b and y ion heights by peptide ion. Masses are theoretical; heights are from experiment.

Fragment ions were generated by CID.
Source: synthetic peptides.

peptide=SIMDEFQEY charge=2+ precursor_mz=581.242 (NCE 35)
182.081,486 "y1"
201.123,57 "b2"
311.124,114 "y2"
332.164,86 "b3"
439.182,171 "y3"
447.191,114 "b4"
586.251,86 "y4"
715.293,114 "y5"
723.302,200 "b6"
830.320,200 "y6"
851.360,343 "b7"
961.361,114 "y7"
980.403,1000 "b8"

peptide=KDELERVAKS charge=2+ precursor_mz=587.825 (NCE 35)
234.145,50 "y2"
244.129,10 "b2"
386.203,20 "b6^2+"
435.738,20 "b7^2+"
466.264,20 "y8^2+"
471.256,80 "b8^2+"
486.256,40 "b4"
523.777,190 "y9^2+"
535.304,1000 "b9^2+"
560.352,170 "y5"
615.298,10 "b5"
689.394,30 "y6"
771.400,10 "b6"
802.478,40 "y7"
870.468,20 "b7"
931.521,70 "y8"
941.505,430 "b8"
1046.548,80 "y9"

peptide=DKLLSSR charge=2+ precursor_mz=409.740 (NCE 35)
175.119,40 "y1"
244.129,240 "b2"
262.151,40 "y2"
322.684,30 "b6^2+"
349.183,310 "y3"
352.227,590 "y6^2+"
357.213,290 "b3"
462.267,860 "y4"
470.297,130 "b4"
557.329,20 "b5"
575.351,1000 "y5"

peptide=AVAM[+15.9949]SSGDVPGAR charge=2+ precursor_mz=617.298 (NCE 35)
242.150,30 "b3"
303.178,20 "y3"
389.185,70 "b4"
400.230,1000 "y4"
476.217,40 "b5"
496.727,70 "y10^2+"
499.299,200 "y5"
532.245,490 "y11^2+"
563.249,70 "b6"
581.780,20 "y12^2+"
671.347,230 "y7"
735.298,100 "b8"
758.379,160 "y8"
834.366,540 "b9"
845.411,270 "y9"
931.419,10 "b10"
992.447,50 "y10"
1059.478,30 "b12"
1063.484,50 "y11"

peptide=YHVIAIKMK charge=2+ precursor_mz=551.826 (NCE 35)
257.145,10 "b4^2+"
260.170,30 "y4^2+"
278.153,50 "y2"
292.663,20 "b5^2+"
301.130,760 "b2"
400.198,500 "b3"
406.248,80 "y3"
413.253,40 "b7^2+"
470.294,340 "y8^2+"
478.773,50 "b8^2+"
513.282,110 "b4"
519.332,280 "y4"
584.319,100 "b5"
590.369,190 "y5"
697.403,160 "b6"
703.453,630 "y6"
802.522,1000 "y7"
825.498,40 "b7"
939.581,40 "y8"
956.539,110 "b8"

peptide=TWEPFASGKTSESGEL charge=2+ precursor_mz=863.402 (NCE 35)
288.134,150 "b2"
318.166,10 "y3"
405.198,30 "y4"
417.177,230 "b3"
514.230,20 "b4"
534.241,20 "y5"
621.273,30 "y6"
655.317,160 "y13^2+"
661.298,60 "b5"
704.823,70 "b13^2+"
719.838,180 "y14^2+"
722.320,60 "y7"
732.335,180 "b6"
733.333,80 "b14^2+"
797.855,340 "b15^2+"
812.878,30 "y15^2+"
819.367,160 "b7"
850.415,20 "y8"
876.389,10 "b8"
907.437,200 "y9"
994.469,290 "y10"
1004.484,50 "b9"
1065.506,130 "y11"
1105.531,60 "b10"
1192.563,40 "b11"
1212.574,30 "y12"
1309.627,1000 "y13"
1321.606,110 "b12"
1408.638,60 "b13"
1438.670,140 "y14"
1465.659,30 "b14"

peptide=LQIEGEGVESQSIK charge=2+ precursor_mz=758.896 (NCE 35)
242.150,200 "b2"
260.197,20 "y2"
347.229,90 "y3"
355.234,130 "b3"
475.287,50 "y4"
484.277,140 "b4"
541.298,40 "b5"
562.320,280 "y5"
581.783,10 "y11^2+"
638.325,270 "y12^2+"
670.341,200 "b6"
691.362,500 "y6"
702.354,80 "y13^2+"
727.362,70 "b7"
790.430,130 "y7"
826.430,230 "b8"
847.452,700 "y8"
955.473,150 "b9"
976.495,170 "y9"
1033.516,910 "y10"
1042.505,60 "b10"
1162.559,690 "y11"
1170.564,130 "b11"
1257.596,90 "b12"
1275.643,1000 "y12"
1370.680,190 "b13"

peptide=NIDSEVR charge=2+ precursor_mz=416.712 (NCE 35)
175.119,20 "y1"
228.134,290 "b2"
274.187,40 "y2"
343.161,30 "b3"
359.690,20 "y6^2+"
403.230,10 "y3"
490.262,60 "y4"
605.289,1000 "y5"

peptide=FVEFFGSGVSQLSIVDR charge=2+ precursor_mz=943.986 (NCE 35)
290.146,50 "y2"
376.187,70 "b3"
389.214,260 "y3"
502.298,190 "y4"
523.255,80 "b4"
580.817,10 "y11^2+"
589.330,430 "y5"
609.328,10 "y12^2+"
670.324,130 "b5"
682.862,40 "y13^2+"
702.414,260 "y6"
727.345,70 "b6"
756.396,100 "y14^2+"
814.377,110 "b7"
820.918,90 "y15^2+"
830.473,190 "y7"
870.452,10 "y16^2+"
871.398,90 "b8"
917.505,1000 "y8"
970.467,270 "b9"
1016.573,150 "y9"
1057.499,80 "b10"
1073.595,410 "y10"
1160.627,210 "y11"
1185.557,80 "b11"
1217.648,690 "y12"
1298.642,200 "b12"
1364.717,230 "y13"
1385.674,100 "b13"
1498.758,140 "b14"
1511.785,90 "y14"
1597.826,80 "b15"
1640.828,30 "y15"
1712.853,40 "b16"